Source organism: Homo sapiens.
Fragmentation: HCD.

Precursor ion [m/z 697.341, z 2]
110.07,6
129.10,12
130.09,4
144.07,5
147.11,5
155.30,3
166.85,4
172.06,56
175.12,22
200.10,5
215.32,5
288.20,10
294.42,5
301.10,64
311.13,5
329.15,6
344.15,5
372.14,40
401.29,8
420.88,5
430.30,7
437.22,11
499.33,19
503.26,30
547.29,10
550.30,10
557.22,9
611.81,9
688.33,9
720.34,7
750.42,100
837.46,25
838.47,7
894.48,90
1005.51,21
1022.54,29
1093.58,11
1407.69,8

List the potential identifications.
[+42.0106]-EEAQGSPHDIIR - 99%

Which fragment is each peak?
Imm-H	110.07
a1+	144.07
b1+	172.06
y1+	175.12
int AQ	200.10
y2+	288.20
b2+	301.10
int EAQ-H2O	311.13
int EAQ	329.15
a3+	344.15
b3+	372.14
y3+	401.29
y9-NH3++	503.26
y10++	547.29
b5+	557.22
y11++	611.81
p-H2O++	688.33
y6+	750.42
y7+	837.46
y8+	894.48
y9-NH3+	1005.51
y9+	1022.54
y10+	1093.58

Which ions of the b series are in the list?
b1, b2, b3 and b5.

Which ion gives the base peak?
m/z: 750.42 | Ion: y6+ | Description: the last 6 residues (PHDIIR), charge 1+